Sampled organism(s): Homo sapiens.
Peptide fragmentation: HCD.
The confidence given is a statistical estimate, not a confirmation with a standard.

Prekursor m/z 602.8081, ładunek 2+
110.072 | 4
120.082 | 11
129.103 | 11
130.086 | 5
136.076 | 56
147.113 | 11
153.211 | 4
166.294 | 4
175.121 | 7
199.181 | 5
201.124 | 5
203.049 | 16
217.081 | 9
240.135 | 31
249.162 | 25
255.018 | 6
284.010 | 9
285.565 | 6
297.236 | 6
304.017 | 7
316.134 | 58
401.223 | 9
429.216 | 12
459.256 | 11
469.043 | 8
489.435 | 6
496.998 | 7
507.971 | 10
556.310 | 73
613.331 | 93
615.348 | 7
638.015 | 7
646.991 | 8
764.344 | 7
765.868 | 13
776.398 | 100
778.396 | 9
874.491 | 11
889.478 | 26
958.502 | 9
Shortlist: {"[Acetyl]-C[Carbamidomethyl]LLYGPPGTGK": "secure, 99%"}
Modifications: acetylation on the N-terminus and carbamidomethylation on C1; Molecular formula: C54H85N13O16S; Monoisotopic mass: 1203.5958 Da; Bond coverage: 7 of 10; Protein match: 26S proteasome regulatory subunit 10B (PSMC6, P62333); Position in protein: 170-180; Protein's organism: Homo sapiens; Precursor neutral mass: 1203.602 Da
Fragment ions: 129.103: y1-H2O | 130.086: y1-NH3 | 136.076: imm Y | 147.113: y1 | 203.049: b1 | 316.134: b2 | 401.223: a3 | 429.216: b3 | 459.256: y5 | 556.310: y6 | 613.331: y7 | 776.398: y8 | 889.478: y9